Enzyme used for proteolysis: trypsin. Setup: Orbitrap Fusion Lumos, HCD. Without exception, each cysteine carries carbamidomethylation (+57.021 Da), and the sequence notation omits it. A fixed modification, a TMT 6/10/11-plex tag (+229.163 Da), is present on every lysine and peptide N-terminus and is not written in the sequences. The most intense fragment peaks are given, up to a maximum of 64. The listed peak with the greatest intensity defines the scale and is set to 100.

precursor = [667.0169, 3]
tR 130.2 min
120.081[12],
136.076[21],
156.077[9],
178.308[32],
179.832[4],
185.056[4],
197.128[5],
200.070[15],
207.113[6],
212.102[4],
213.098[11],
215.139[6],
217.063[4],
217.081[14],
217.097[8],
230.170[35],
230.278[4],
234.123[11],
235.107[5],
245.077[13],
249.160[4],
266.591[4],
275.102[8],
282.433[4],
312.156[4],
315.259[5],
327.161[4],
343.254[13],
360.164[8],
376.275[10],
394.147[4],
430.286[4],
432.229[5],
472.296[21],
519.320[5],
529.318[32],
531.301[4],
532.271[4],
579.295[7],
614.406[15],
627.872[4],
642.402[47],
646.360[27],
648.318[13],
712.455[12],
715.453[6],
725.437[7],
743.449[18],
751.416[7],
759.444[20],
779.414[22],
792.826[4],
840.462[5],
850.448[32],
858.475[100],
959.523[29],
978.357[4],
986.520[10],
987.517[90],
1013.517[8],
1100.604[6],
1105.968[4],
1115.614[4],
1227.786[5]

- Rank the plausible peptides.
  SDFSLAYLEGTLLFGH
ID confidence: near certain

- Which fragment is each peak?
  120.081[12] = immonium F,
136.076[21] = immonium Y,
156.077[9] = y1,
178.308[32] = ?,
179.832[4] = ?,
185.056[4] = ?,
197.128[5] = ?,
200.070[15] = ?,
207.113[6] = ?,
212.102[4] = ?,
213.098[11] = y2,
215.139[6] = ?,
217.063[4] = ?,
217.081[14] = ?,
217.097[8] = ?,
230.170[35] = tag ion,
230.278[4] = ?,
234.123[11] = ?,
235.107[5] = ?,
245.077[13] = ?,
249.160[4] = ?,
266.591[4] = ?,
275.102[8] = ?,
282.433[4] = ?,
312.156[4] = ?,
315.259[5] = ?,
327.161[4] = ?,
343.254[13] = ?,
360.164[8] = y3,
376.275[10] = ?,
394.147[4] = ?,
430.286[4] = ?,
432.229[5] = b2,
472.296[21] = ?,
519.320[5] = ?,
529.318[32] = ?,
531.301[4] = ?,
532.271[4] = ?,
579.295[7] = b3,
614.406[15] = ?,
627.872[4] = ?,
642.402[47] = ?,
646.360[27] = ?,
648.318[13] = b4-H2O,
712.455[12] = ?,
715.453[6] = ?,
725.437[7] = ?,
743.449[18] = ?,
751.416[7] = a5,
759.444[20] = ?,
779.414[22] = b5,
792.826[4] = ?,
840.462[5] = ?,
850.448[32] = b6,
858.475[100] = ?,
959.523[29] = ?,
978.357[4] = ?,
986.520[10] = y9,
987.517[90] = ?,
1013.517[8] = b7,
1100.604[6] = ?,
1105.968[4] = ?,
1115.614[4] = ?,
1227.786[5] = ?

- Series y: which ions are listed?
  y1, y2, y3 and y9.

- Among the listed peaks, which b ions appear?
  b2, b3, b5, b6 and b7.

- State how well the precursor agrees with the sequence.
  The calculated value is m/z 667.0173, and the resulting error is -0.6 ppm.